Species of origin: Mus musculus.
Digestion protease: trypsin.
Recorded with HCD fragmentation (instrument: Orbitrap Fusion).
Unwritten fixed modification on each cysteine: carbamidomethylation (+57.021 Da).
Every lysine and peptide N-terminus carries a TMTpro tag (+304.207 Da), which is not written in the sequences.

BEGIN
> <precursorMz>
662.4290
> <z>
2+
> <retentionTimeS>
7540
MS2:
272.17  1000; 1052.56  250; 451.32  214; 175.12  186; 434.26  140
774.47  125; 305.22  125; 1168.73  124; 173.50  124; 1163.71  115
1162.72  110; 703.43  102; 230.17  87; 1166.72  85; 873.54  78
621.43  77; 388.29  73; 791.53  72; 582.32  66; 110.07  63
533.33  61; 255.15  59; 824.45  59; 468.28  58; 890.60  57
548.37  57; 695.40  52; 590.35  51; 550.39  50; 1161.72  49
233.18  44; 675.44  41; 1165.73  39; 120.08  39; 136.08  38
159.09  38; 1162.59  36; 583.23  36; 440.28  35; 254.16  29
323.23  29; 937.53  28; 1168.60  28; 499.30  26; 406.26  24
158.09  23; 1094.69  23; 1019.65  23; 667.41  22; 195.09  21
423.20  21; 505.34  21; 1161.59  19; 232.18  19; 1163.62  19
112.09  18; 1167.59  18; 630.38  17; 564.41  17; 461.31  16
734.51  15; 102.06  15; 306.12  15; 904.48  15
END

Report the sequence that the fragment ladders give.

The neutral mass calculated from the precursor m/z 662.4290 and charge 2+ is 1322.843 Da.

Here is the y series, read from the C-terminus and starting from water plus a proton (19.018):
y1 451.32: +432.30 = K(+304.21)
y2 550.39: +99.07 = V
y3 621.43: +71.04 = A
y4 734.51: +113.08 = L/I
y5 791.53: +57.02 = G
y6 890.60: +99.07 = V
How far from the last y ion to MH+? 433.25 = E with the terminal +304.21

The b ions, taken from the N-terminus, build up from a proton (1.007):
b1 434.26: +433.25 = E with the terminal +304.21
b2 533.33: +99.07 = V
b3 590.35: +57.02 = G
b4 703.43: +113.08 = L/I
b5 774.47: +71.04 = A
b6 873.54: +99.07 = V
MH+ - H2O - last b ion: 432.30 = K(+304.21)

The matching peptide is EVGLAVK; 1322.842 Da is its calculated mass. The masses do not tell L from I, so that choice is not read from the ladders.

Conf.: 99%
Fragment assignments: y1 (451.32), b1 (434.26), b5 (774.47), tag ion (305.22), b4 (703.43), b6 (873.54), y3 (621.43), y5 (791.53), b2 (533.33), y6 (890.60), b3 (590.35), y2 (550.39), a4 (675.44), a1 (406.26), a2 (505.34), y4 (734.51), immonium E (102.06)
Probably mixed in: YNIELDPR (2+, m/z 662.37): y1 (175.12), y2 (272.17), b2 (582.32), b3 (695.40), b4 (824.45), b5 (937.53), b6 (1052.56)